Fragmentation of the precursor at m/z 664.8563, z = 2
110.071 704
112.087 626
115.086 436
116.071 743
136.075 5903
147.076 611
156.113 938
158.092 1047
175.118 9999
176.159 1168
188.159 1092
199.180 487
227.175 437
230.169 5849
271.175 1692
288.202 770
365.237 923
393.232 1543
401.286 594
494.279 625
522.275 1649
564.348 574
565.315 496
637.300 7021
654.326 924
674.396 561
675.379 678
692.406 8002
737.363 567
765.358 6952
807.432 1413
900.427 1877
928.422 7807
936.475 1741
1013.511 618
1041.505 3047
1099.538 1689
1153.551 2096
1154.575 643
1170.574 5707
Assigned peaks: 175.118 y_1 +R; 288.202 y_2 +I; 401.286 y_3 +I; 564.348 y_4 +Y; 692.406 y_5 +Q; 807.432 y_6 +D; 936.475 y_7 +E; 393.232 b_1 +[TMT6plex]-Y; 522.275 b_2 +E; 637.300 b_3 +D; 765.358 b_4 +Q; 928.422 b_5 +Y; 1041.505 b_6 +I; 158.092 y_1-NH3; 271.175 y_2-NH3; 675.379 y_5-NH3; 365.237 a_1; 494.279 a_2; 737.363 a_4; 900.427 a_5; 1013.511 a_6; 199.180 int II-CO; 227.175 int II; 112.087 imm. R-NH3; 136.075 imm. Y; 230.169 cleaved tag
Suggested sequence: [TMT6plex]-YEDQYIIR
Match probability: 0.99
Alternative assignments: none
Modified residues: a TMT 6/10/11-plex tag on the N-terminus; Matched intensity: 80%; Protein match: Adenylate kinase 7 (NEMVEDRAFT_v1g170937, A7SIC3); Residues: 440-447; Organism: Nematostella vectensis; Precursor neutral mass: 1327.698 Da

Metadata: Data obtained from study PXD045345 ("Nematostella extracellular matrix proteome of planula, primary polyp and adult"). Source organism: Nematostella vectensis. Sample details: material: decellularized mesoglea (extracellular matrix). Proteins were subjected to digestion with trypsin. Instrument | Q Exactive.